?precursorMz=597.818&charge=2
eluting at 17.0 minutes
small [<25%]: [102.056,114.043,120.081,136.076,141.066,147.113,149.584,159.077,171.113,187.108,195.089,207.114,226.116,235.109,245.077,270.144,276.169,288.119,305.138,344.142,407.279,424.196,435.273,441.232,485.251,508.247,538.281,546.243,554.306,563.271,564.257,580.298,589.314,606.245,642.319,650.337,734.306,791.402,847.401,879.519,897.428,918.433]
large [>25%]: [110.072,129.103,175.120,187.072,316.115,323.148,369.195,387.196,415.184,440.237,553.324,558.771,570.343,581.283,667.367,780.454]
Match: ADEVLNIAGHR
Conf.: 99%
Modified residues: none | Backbone bonds with an ion: 8 of 10 | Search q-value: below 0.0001 | From protein: Acetate--CoA ligase (acs, A0A4P6HQ74) | Residues: 523-533 | Precursor neutral mass: 1193.621 Da | Stretches of unproven order: A1-D2, G9-H10
Peak identities:
* 102.056 = imm. E
* 110.072 = imm. H
* 159.077 = a2
* 175.120 = y1
* 187.072 = b2
* 195.089 = int. GH
* 245.077 = int. DE
* 288.119 = a3
* 316.115 = b3
* 369.195 = y3
* 415.184 = b4
* 440.237 = y4
* 553.324 = y5
* 642.319 = b6
* 650.337 = y6-NH3
* 667.367 = y6
* 780.454 = y7
* 879.519 = y8

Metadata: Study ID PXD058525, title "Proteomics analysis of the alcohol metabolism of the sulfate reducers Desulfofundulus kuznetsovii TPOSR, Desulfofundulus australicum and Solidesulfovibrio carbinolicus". Sample conditions: material: cells; genotype: wild type; treatment: electron donor: ethanol; dose: 20 mM; medium: sulfate basal medium with cobalt and vitamin B12; time: mid-exponential phase. Protein cleavage by trypsin. Acquisition: HCD on Orbitrap Exploris 480.